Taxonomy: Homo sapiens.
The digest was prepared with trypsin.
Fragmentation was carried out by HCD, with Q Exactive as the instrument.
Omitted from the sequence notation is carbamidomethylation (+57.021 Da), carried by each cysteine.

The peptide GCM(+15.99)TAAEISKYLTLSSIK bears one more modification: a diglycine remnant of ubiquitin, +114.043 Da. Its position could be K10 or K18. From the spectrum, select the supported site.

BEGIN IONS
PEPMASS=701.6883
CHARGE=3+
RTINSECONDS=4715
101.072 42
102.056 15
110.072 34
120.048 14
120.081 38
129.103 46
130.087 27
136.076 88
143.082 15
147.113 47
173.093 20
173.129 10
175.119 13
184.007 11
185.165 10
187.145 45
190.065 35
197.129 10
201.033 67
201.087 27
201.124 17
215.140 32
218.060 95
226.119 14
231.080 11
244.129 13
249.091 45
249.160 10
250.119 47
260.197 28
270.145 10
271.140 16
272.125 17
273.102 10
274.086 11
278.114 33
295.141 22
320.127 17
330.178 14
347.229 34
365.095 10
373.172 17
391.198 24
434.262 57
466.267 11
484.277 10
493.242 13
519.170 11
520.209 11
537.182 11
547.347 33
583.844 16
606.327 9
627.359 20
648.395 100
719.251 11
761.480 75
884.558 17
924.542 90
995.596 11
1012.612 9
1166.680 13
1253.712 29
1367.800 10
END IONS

The modification is located at K10, i.e. GCM(+15.99)TAAEISK(+114.04)YLTLSSIK. y(6) at 648.395, y(7) at 761.480 and y(8) at 924.542 will fit K10 but will not fit K18.

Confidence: firm, 99%
Peak assignments:
102.056: imm. E
129.103: y(1)-H2O
130.087: y(1)-NH3
136.076: imm. Y
143.082: int. AA
147.113: y(1)
173.093: int. TA
173.129: int. IS-CO
187.145: int. LT-CO
190.065: a(2)
197.129: int. LT-H2O
201.087: int. AE
201.124: int. IS
215.140: int. LT
218.060: b(2)
226.119: int. TAA-H2O
231.080: int. M(+15.99)T-H2O
244.129: int. TAA
249.091: int. M(+15.99)T
260.197: y(2)
272.125: int. AAE
320.127: int. M(+15.99)TA
330.178: int. SK(+114.04)
347.229: y(3)
365.095: b(3)
373.172: int. TAAE
434.262: y(4)
493.242: int. SK(+114.04)Y
519.170: b(5)-H2O
537.182: b(5)
547.347: y(5)
583.844: y(9)++
606.327: int. ISK(+114.04)Y
627.359: y(10)++
648.395: y(6)
719.251: b(7)-H2O
761.480: y(7)
924.542: y(8)
1166.680: y(9)
1253.712: y(10)